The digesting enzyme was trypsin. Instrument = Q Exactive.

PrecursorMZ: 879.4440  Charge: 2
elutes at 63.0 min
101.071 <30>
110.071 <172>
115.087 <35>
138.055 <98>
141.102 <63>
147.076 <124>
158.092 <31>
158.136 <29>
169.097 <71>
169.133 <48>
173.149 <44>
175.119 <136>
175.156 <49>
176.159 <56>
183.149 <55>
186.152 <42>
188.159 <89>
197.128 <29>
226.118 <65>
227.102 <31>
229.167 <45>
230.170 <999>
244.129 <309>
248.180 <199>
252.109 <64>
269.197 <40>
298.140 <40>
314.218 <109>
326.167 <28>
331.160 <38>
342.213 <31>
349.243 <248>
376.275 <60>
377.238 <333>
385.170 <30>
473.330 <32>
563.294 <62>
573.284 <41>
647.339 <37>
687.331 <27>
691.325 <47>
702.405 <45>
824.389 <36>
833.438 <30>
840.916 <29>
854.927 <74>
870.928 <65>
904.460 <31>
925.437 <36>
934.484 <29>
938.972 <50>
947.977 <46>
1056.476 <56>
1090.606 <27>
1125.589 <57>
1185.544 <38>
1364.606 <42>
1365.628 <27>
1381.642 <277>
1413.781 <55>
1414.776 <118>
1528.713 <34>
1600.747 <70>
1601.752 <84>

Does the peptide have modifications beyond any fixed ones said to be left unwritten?
Yes, a TMT 6/10/11-plex tag on the N-terminus.

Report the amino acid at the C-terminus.
R, arginine.

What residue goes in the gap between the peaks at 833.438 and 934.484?
The spacing of 101.046 matches threonine (T), whose residue mass is 101.048.

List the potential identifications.
[+229.1629]-FPVEMTHNHNFR
Match probability: 99%

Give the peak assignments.
230.170  whole tag
377.238  b1
1381.642  y11
349.243  a1
110.071  imm(H)
175.119  y1
870.928  precursor-NH3²⁺
1056.476  y8
691.325  y11²⁺
702.405  b4
1364.606  y11-NH3
573.284  y4
925.437  y7
824.389  y6
158.092  y1-NH3
833.438  b5
934.484  b6
687.331  y5

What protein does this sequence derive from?
Serpin family D member 1 (SERPIND1, F6R4P6), residues 370 to 381.